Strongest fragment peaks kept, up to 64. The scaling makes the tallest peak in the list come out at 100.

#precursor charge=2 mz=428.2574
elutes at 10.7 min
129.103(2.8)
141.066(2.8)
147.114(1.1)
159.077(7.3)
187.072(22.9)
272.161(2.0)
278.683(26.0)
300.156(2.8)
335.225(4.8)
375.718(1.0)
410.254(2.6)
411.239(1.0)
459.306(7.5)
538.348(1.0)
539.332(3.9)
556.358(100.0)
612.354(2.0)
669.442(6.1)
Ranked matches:
  GEIPGVRK (confident, 99%)
Mods: none | Elemental formula: C37H66N12O11 | Calculated mass: 854.4974 Da | Cleavages seen: 4 of 7 | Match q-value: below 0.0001
Peak assignments:
129.103(2.8) y(1)-H2O
141.066(2.8) none
147.114(1.1) y(1)
159.077(7.3) a(2)
187.072(22.9) b(2)
272.161(2.0) a(3)
278.683(26.0) y(5)(2+)
300.156(2.8) b(3)
335.225(4.8) y(6)(2+)
375.718(1.0) none
410.254(2.6) internal PGVR
411.239(1.0) none
459.306(7.5) y(4)
538.348(1.0) none
539.332(3.9) y(5)-NH3
556.358(100.0) y(5)
612.354(2.0) none
669.442(6.1) y(6)

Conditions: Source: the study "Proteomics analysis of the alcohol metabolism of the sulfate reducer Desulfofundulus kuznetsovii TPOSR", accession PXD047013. Organism of origin: Desulfofundulus sp. TPOSR. Recorded for this sample: strain: TPOSR (DSM 110707); genome: GCF_011393055.1; material: cells; treatment: lactate (20 mM) as electron donor; time: mid-exponential phase. Protein cleavage by trypsin. MS2 spectra: HCD, acquired on Orbitrap Exploris 480.